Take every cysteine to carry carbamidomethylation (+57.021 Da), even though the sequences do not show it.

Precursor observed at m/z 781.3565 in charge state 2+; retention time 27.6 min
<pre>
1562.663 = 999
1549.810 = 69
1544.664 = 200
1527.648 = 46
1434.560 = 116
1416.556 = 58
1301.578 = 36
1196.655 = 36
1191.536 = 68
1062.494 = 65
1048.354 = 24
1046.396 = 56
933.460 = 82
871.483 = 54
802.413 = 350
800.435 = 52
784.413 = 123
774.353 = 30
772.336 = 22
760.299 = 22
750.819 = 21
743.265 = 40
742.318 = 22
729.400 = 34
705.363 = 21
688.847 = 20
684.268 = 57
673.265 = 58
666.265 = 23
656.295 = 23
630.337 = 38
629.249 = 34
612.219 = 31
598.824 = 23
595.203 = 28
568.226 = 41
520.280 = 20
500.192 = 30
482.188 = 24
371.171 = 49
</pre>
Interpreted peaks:
y4	520.280
y6	705.363
y7	802.413
y8	933.460
y9	1062.494
y10	1191.536
b4	371.171
b6	629.249
b7	760.299
y7-H2O	784.413
y11-H2O	1301.578
b6-NH3	612.219
b7-NH3	743.265
precursor-H2O++	772.336
Putative peptide: ANGQEEMPANEMLK, probability 0.90
Elemental formula: C63H104N18O24S2
Calculated monoisotopic mass: 1560.6912 Da
Intensity explained: 31%
Cleavages seen: 6 of 13
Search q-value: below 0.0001
Order taken from the database: A1-Q4, A9-N10, E11-K14

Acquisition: Organism(s): Flavobacterium johnsoniae. Enzyme used for proteolysis: trypsin. Recorded on timsTOF Pro.